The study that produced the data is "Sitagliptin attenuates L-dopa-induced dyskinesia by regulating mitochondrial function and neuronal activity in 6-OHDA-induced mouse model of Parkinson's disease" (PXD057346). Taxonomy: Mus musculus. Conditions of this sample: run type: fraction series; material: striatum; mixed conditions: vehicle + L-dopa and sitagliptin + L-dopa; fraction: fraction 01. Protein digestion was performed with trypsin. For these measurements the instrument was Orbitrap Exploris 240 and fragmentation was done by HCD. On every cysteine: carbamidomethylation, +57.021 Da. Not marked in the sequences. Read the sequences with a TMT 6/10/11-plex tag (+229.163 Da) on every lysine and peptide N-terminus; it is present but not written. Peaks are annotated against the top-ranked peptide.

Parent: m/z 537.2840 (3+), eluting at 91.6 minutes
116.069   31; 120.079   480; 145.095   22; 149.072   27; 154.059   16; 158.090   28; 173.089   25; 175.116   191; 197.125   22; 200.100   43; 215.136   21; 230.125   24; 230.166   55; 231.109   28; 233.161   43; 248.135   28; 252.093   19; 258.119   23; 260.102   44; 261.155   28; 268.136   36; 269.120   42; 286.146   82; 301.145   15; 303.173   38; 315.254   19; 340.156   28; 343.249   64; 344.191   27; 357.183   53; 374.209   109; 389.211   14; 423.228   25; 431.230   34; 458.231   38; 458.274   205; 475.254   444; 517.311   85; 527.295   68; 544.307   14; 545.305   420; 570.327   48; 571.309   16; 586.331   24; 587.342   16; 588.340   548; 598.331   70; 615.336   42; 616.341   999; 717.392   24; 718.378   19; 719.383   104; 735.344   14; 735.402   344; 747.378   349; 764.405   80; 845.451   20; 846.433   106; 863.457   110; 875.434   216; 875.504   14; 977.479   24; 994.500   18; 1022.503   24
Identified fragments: y1 +R (175.116), y2 +Q (303.173), y3 +A (374.209), y4 +T (475.254), y5 +L (588.340), y6 +F (735.402), y7 +Q (863.457), y8 +M (994.500), b1 +L (343.249), b2 +D (458.274), b3 +S (545.305), b4 +A (616.341), b5 +M (747.378), b6 +Q (875.434), b7 +F (1022.503), y1-NH3 (158.090), y2-NH3 (286.146), y3-NH3 (357.183), y4-NH3 (458.231), y5-H2O (570.327), y5-NH3 (571.309), y6-H2O (717.392), y6-NH3 (718.378), y7-H2O (845.451), y7-NH3 (846.433), y7-H2O++ (423.228), y8-NH3 (977.479), b3-H2O (527.295), b4-H2O (598.331), a1 (315.254), a3 (517.311), a5 (719.383), int(TA-CO) (145.095), int(TA) (173.089), int(LT-H2O) (197.125), int(AQ) (200.100), int(LT) (215.136), int(FL-CO) (233.161), int(MQ) (260.102), int(FL) (261.155), int(TAQ) (301.145), int(QFL) (389.211), imm F (120.079), tag ion (230.166)
Candidate: LDSAMQFLTAQR, probability 99%
Chemical formula: C67[13C]4H117N18[15N]O21S; Calculated monoisotopic mass: 1608.8497 Da; Mass error: -12.1 ppm; Share of listed intensity explained: 91%; Bond coverage: 11 of 11; Precursor neutral mass: 1608.830 Da